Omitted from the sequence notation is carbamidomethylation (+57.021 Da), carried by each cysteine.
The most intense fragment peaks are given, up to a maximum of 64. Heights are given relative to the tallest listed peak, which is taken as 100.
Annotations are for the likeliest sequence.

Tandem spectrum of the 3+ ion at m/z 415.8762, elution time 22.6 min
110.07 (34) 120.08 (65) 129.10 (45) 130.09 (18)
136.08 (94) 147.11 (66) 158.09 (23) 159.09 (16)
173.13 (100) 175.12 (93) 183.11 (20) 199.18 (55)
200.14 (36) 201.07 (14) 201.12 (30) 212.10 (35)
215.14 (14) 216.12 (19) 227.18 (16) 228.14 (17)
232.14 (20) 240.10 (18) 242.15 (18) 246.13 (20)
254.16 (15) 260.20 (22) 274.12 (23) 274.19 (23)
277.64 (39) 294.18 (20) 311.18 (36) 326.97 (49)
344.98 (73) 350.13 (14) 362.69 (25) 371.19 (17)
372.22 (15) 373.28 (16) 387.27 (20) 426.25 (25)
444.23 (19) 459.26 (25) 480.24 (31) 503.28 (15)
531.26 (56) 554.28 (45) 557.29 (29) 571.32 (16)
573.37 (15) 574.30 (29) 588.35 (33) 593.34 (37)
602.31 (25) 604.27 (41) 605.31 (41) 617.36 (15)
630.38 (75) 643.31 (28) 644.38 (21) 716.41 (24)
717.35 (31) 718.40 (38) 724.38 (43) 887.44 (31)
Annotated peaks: 110.07 [imm(H)], 136.08 [imm(Y)], 158.09 [y1-17], 175.12 [y1], 277.64 [y5^2], 362.69 [y7^2], 444.23 [y8^2], 554.28 [y5], 724.38 [y7], 887.44 [y8]
Suggested sequence: MNLYGLHGGQR
Probability: 90%
Other possibilities: none in contention
Modifications: none; Chemical formula: C53H84N18O15S; Monoisotopic mass: 1244.6084 Da; Precursor error: -1.3 ppm; Explained intensity: 21%; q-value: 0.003; Residues whose order the peaks leave open: M1-L3, G5-L6, H7-Q10
Looks chimeric with: RPGYGAYDAFK [z=3] - 147.11 [y1], 294.18 [y2], 311.18 [b3], 480.24 [y4], 531.26 [b5], 602.31 [b6], 643.31 [y5]

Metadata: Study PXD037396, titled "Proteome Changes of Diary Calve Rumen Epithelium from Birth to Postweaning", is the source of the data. The sample originates from Bos taurus. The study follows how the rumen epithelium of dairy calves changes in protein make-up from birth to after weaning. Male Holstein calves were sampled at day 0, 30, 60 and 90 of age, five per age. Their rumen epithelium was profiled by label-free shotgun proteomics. The enzyme used for digestion was trypsin. Spectra were acquired by HCD fragmentation; the instrument was Q Exactive HF.